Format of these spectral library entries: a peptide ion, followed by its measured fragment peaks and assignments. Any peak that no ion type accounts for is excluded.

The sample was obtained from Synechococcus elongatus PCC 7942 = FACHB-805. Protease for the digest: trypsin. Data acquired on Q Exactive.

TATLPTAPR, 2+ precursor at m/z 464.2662
mz:112.087 int:5 immonium R-NH3, mz:141.102 int:10 int(AP-CO), mz:145.097 int:50 a2, mz:158.092 int:6 y1-NH3, mz:169.097 int:11 int(AP), mz:173.092 int:43 b2,
mz:175.119 int:20 y1, mz:181.097 int:4 int(PT-H2O), mz:187.144 int:18 int(TL-CO), mz:197.128 int:7 int(TL-H2O), mz:199.108 int:5 int(PT), mz:215.139 int:5 int(TL),
mz:252.134 int:5 int(PTA-H2O), mz:255.145 int:21 y2-NH3, mz:256.129 int:41 b3-H2O, mz:270.145 int:4 int(PTA), mz:271.158 int:18 y5^2+, mz:272.172 int:9 y2,
mz:274.140 int:21 b3, mz:326.182 int:5 y3-NH3, mz:343.209 int:6 y3, mz:369.214 int:4 b4-H2O, mz:444.256 int:11 y4, mz:523.298 int:7 y5-H2O,
mz:524.280 int:6 y5-NH3, mz:541.309 int:100 y5, mz:654.393 int:13 y6, mz:755.440 int:24 y7
Conf.: near certain, 99%

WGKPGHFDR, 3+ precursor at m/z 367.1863
mz:110.072 int:58 immonium H, mz:112.087 int:6 immonium R-NH3, mz:120.081 int:11 immonium F, mz:158.092 int:9 y1-NH3, mz:159.092 int:100 immonium W, mz:175.119 int:66 y1,
mz:287.640 int:35 y4^2+, mz:290.145 int:9 y2, mz:292.140 int:9 int(PGH), mz:316.151 int:15 y5^2+, mz:355.670 int:6 y6-H2O^2+, mz:364.677 int:62 y6^2+,
mz:437.214 int:46 y3, mz:554.235 int:6 int(PGHFD), mz:574.273 int:18 y4, mz:631.294 int:38 y5, mz:728.347 int:73 y6
Conf.: near certain, 99%

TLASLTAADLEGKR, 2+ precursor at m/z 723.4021
mz:159.076 int:7 int(AS), mz:173.092 int:4 int(TA), mz:175.119 int:25 y1, mz:185.128 int:3 int(LA), mz:186.124 int:3 int(GK), mz:187.144 int:100 a2,
mz:197.128 int:5 b2-H2O, mz:215.139 int:69 b2, mz:254.149 int:10 int(LAS-H2O), mz:258.108 int:5 int(AAD), mz:268.165 int:4 b3-H2O, mz:272.159 int:3 int(LAS),
mz:284.160 int:8 int(SLT-H2O), mz:286.176 int:15 b3, mz:302.171 int:5 int(SLT), mz:315.166 int:3 int(EGK), mz:355.197 int:16 b4-H2O, mz:360.235 int:15 y3,
mz:373.208 int:11 b4, mz:468.281 int:3 b5-H2O, mz:480.757 int:5 y9^2+, mz:489.276 int:4 y4, mz:602.362 int:27 y5, mz:699.377 int:4 y6-H2O,
mz:717.388 int:11 y6, mz:788.425 int:23 y7, mz:859.462 int:28 y8, mz:942.494 int:3 y9-H2O, mz:960.510 int:49 y9, mz:1073.592 int:13 y10,
mz:1160.627 int:23 y11, mz:1213.644 int:3 y12-H2O, mz:1214.644 int:3 y12-NH3, mz:1231.664 int:28 y12
Conf.: near certain, 99%